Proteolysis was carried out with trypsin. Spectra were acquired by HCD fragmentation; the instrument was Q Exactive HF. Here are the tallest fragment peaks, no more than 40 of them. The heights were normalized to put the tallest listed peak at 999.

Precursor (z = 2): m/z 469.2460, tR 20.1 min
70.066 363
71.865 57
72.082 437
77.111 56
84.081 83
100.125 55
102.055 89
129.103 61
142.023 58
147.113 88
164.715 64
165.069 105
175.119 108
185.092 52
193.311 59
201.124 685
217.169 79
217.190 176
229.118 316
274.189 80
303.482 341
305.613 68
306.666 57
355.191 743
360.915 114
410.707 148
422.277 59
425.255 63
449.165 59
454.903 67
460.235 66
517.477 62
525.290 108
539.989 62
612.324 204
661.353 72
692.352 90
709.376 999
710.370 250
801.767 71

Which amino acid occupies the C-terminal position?
Arginine, written R.

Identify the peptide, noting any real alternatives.
VEPSNHVR
Conf.: 0.98
Could also be: none

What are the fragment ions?
  175.119 y1
  274.189 y2
  525.290 y4
  612.324 y5
  306.666 y5++
  709.376 y6
  355.191 y6++
  229.118 b2
  692.352 y6-NH3
  410.707 y7-H2O++
  201.124 a2
  185.092 int. PS
  70.066 immonium P
  72.082 immonium V
  102.055 immonium E

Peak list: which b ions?
b2.